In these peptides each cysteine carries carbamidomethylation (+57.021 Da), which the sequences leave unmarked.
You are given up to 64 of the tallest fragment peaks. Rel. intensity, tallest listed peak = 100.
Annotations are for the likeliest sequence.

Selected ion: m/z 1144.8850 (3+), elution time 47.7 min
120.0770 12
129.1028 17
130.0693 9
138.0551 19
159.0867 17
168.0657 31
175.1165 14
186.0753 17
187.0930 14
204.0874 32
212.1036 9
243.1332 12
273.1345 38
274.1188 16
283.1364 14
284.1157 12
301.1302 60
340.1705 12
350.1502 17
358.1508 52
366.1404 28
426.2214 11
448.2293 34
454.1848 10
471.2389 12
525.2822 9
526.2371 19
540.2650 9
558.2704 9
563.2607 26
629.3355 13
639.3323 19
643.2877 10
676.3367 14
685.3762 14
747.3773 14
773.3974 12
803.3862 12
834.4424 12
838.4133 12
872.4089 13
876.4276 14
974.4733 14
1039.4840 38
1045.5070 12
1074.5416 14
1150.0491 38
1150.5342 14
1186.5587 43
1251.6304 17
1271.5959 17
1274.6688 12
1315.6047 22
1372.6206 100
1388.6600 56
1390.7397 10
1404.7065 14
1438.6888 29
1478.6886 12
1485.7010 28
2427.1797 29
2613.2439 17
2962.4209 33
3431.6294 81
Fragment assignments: 175.1165 [y1], 273.1345 [a2], 301.1302 [b2], 358.1508 [b3], 448.2293 [y3], 471.2389 [b4], 540.2650 [b5-18], 558.2704 [b5], 563.2607 [y4], 639.3323 [b6-18], 676.3367 [y5], 747.3773 [y6], 803.3862 [b7-17], 876.4276 [y7], 974.4733 [b17^2+], 1039.4840 [y8], 1150.0491 [y19^2+], 1186.5587 [y9], 1271.5959 [y21^2+], 1315.6047 [y10], 1372.6206 [y11], 1388.6600 [y23^2+], 1485.7010 [y12], 2427.1797 [y20], 2613.2439 [y22], 2962.4209 [y25]
First choice: NWGLSVYADKPETTKEQLGEFYEALDCLR (99%)
Monoisotopic mass: 3431.6344 Da
Precursor error: -0.3 ppm
Share of listed intensity explained: 55%
Backbone bonds with an ion: 20 of 28
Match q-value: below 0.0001
Protein: Alpha-1-acid glycoprotein 1 (ORM1, P02763)
Protein positions: 139-167
Precursor neutral mass: 3431.633 Da

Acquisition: Species listed for the study: Homo sapiens and Trypanosoma cruzi cruzi. The study develops an affinity chromatography protocol to deplete glycoproteins, albumin and immunoglobulins from mucinous pseudomyxoma peritonei tumours so that their proteome can be measured. Soft and hard mucin samples from low- and high-grade tumours were compared with control appendix and normal colon tissue by SWATH label-free quantification. Mucin homogenised, Con A then albumin/IgG depletion columns, acetone precipitation, EasyPep trypsin digestion; nanoLC on TripleTOF 6600+, pooled DDA runs for spectral library, samples by SWATH DIA. Proteins were cut into peptides with trypsin. MS instrument: TripleTOF 6600.